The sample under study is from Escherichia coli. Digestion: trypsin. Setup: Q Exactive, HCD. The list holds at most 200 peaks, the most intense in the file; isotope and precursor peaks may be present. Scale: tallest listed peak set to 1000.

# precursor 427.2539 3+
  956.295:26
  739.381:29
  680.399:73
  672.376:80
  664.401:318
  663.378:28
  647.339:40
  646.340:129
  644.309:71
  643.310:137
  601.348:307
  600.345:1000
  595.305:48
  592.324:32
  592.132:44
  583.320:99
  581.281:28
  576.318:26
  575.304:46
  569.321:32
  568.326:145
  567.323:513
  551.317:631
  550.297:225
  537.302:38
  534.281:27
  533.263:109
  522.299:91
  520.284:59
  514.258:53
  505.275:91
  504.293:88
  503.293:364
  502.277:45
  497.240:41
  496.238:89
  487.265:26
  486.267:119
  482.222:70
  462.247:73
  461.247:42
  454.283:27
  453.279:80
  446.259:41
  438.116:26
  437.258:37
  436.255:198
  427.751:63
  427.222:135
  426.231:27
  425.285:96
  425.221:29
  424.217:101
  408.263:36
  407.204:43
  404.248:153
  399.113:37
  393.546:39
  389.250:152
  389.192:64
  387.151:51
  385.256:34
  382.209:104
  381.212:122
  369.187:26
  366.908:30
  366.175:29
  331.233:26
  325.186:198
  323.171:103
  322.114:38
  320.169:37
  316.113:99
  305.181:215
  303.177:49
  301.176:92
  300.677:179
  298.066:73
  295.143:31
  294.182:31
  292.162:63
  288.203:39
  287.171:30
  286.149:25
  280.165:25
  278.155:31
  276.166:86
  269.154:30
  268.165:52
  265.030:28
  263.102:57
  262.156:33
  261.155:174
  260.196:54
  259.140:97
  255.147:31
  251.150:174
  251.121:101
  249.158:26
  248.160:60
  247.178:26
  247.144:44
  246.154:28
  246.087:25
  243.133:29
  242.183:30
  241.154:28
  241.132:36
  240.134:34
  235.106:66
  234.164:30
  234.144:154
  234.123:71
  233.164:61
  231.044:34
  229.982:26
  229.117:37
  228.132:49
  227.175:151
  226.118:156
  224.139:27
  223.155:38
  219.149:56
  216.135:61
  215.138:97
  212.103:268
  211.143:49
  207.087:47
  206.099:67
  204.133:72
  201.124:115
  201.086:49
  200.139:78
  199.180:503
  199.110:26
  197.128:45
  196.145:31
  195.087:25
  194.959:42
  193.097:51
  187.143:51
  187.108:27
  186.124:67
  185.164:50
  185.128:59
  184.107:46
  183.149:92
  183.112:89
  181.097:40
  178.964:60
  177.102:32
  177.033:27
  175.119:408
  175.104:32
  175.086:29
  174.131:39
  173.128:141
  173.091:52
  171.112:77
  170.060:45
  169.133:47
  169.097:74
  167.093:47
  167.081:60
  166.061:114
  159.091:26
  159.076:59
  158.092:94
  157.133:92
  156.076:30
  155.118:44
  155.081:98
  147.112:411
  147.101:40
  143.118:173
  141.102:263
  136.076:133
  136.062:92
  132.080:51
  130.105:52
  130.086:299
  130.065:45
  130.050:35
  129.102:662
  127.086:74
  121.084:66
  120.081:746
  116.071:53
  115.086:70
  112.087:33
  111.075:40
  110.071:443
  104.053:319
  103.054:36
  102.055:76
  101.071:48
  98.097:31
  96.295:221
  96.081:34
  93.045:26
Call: [+57.0215]-KGPLNLPNLTR
Match probability: 50%
Runners-up: K[+57.0215]GPLNLPNLTR, 5%
Localization is not certain.
Measured neutral mass: 1278.740 Da
Peak labels for the first candidate:
immonium R-NH3: 112.09
y1-NH3: 158.09
y1: 175.12
b1: 186.12
b2-NH3: 226.12
y2-NH3: 259.14
int GPL: 268.17
y2: 276.17
y5-NH3^2: 292.16
y5^2: 300.68
y5^2 isotope: 301.18
b3-NH3: 323.17
int PLN: 325.19
int GPLN: 382.21
y3: 389.25
a4: 425.29
int PNLT: 426.23
b4-NH3: 436.26
b4-NH3 isotope: 437.26
b8^2: 446.26
b4: 453.28
b4 isotope: 454.28
y4-NH3: 486.27
y4: 503.29
y4 isotope: 504.29
b5-NH3: 550.30
b5: 567.32
b5 isotope: 568.33
y5-NH3: 583.32
y5: 600.35
y5 isotope: 601.35
b6-NH3: 663.38